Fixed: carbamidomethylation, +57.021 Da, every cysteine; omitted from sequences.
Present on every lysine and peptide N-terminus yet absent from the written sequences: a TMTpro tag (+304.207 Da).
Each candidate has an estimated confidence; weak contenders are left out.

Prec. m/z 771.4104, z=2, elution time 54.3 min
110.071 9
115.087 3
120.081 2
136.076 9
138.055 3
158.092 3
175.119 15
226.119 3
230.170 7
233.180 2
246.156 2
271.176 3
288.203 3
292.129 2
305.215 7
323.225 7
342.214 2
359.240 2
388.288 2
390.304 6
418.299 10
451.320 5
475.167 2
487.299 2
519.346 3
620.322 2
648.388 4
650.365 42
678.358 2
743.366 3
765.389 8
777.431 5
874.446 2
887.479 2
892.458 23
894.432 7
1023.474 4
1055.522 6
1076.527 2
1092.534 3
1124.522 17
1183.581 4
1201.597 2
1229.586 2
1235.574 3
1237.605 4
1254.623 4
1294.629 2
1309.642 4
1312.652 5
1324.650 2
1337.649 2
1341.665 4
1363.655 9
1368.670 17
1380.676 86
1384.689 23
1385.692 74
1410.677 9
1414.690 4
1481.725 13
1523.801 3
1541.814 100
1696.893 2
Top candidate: ITEEDYQALR 99%
PTMs: only the fixed ones | Elemental formula: C61[13C]7H109N15[15N]2O23 | Monoisotopic mass: 1540.8058 Da | Precursor error: +0.3 ppm | Explained intensity: 47% | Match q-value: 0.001 | Source protein: Clathrin heavy chain 1 (Cltc, P11442) | Location: 1472-1481 | Neutral mass: 1540.806 Da | Termini: one end was not made by the enzyme | Residues whose order the peaks leave open: none
Annotation:
136.076	imm Y
158.092	y1-NH3
175.119	y1
271.176	y2-NH3
288.203	y2
305.215	cleaved tag
342.214	y3-NH3
359.240	y3
390.304	a1
418.299	b1
475.167	internal TEED
487.299	y4
519.346	b2
648.388	b3
650.365	y5
765.389	y6
777.431	b4
874.446	b5-H2O
892.458	b5
894.432	y7
1023.474	y8
1055.522	b6
1124.522	y9
1183.581	b7
1254.623	b8
1541.814	prec

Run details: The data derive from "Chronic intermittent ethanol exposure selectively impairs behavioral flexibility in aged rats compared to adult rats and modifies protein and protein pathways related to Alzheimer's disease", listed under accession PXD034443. The origin of the sample is Rattus norvegicus. Recorded for this sample: material: hippocampus; time: young adult (8 weeks old at start); tmt mix: ethanol gavage and water gavage rats; fraction: 14. The protease used was trypsin. Acquisition instrument: Q Exactive HF.